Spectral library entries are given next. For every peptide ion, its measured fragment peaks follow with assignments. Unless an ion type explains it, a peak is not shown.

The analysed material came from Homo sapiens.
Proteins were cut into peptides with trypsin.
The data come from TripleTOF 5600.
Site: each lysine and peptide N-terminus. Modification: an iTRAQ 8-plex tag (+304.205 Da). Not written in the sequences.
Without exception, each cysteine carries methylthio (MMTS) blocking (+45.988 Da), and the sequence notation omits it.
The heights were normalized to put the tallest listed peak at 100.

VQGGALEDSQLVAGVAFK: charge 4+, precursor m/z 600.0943
228.1337 = 8 "internal VAG"
305.2101 = 15 "intact tag"
331.1255 = 6 "internal DSQ"
404.2819 = 49 "b1"
451.3165 = 100 "y1"
532.3425 = 14 "b2"
589.3652 = 4 "b3"
598.3832 = 27 "y2"
646.3856 = 25 "b4"
669.4198 = 28 "y3"
717.4174 = 45 "b5"
825.5034 = 11 "y5"
830.5007 = 9 "b6"
959.5322 = 5 "b7"
995.6123 = 2 "y7"
1057.5337 = 2 "b8-NH3"
1108.6819 = 2 "y8"
How sure: 99%

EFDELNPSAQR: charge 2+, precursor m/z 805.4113
175.1178 = 7 "y1"
286.1484 = 2 "y2-NH3"
303.1775 = 1 "y2"
357.1939 = 1 "y3-NH3"
374.2159 = 1 "y3"
406.2678 = 1 "a1"
434.2544 = 7 "b1"
541.2720 = 2 "y5-NH3"
558.2983 = 3 "y5"
672.3456 = 2 "y6"
696.3557 = 4 "b3"
785.4149 = 2 "y7"
796.4009 = 2 "prec-H2O++"
796.8884 = 2 "prec-NH3++"
825.3798 = 3 "b4"
914.4627 = 7 "y8"
938.4655 = 2 "b5"
1029.5057 = 2 "y9"
1052.5255 = 3 "b6"
1159.5482 = 1 "y10-NH3"
1176.5653 = 7 "y10"
1435.7031 = 1 "b10"
1609.8177 = 100 "prec"
How sure: 99%